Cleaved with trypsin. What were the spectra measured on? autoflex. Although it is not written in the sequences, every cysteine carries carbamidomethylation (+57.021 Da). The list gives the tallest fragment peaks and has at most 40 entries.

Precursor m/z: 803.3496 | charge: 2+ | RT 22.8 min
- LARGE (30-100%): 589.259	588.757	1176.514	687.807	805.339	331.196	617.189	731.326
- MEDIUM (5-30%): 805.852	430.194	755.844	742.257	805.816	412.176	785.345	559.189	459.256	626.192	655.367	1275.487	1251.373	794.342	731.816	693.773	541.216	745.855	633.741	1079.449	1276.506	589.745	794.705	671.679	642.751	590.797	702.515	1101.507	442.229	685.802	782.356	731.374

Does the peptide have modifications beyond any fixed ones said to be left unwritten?
Yes, this peptide carries phosphorylation on S9.

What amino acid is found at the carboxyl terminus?
K, that is, lysine.

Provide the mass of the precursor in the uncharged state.
With 1.00728 as the proton mass, (m/z − 1.00728) × 2 = 1604.685 Da.

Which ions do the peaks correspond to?
331.196  y3 +PSK
459.256  y4 +Q
655.367  y6 +PV
1079.449  y9 +PCS(+79.97)
1176.514  y10 +P
588.757  y10++
687.807  y12++ +PT
731.326  y13++ +S
430.194  b5
1275.487  b12
442.229  y4-NH3
805.339  y7-NH3
412.176  b5-H2O
794.342  parent-H2O++
589.259  y10++ isotope

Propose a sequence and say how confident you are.
* GSSPTPPCS(+79.97)PVQPSK - 99%

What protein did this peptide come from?
Double-stranded RNA-binding protein Staufen homolog 2 (STAU2, Q9NUL3), residues 484 to 498.

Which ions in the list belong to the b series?
b5 and b12.

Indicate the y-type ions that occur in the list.
y3, y4, y6, y9, y10, y12 and y13.

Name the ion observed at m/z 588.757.
m/z 588.757: y10++, the last 10 residues (PPCSPVQPSK), charge 2+.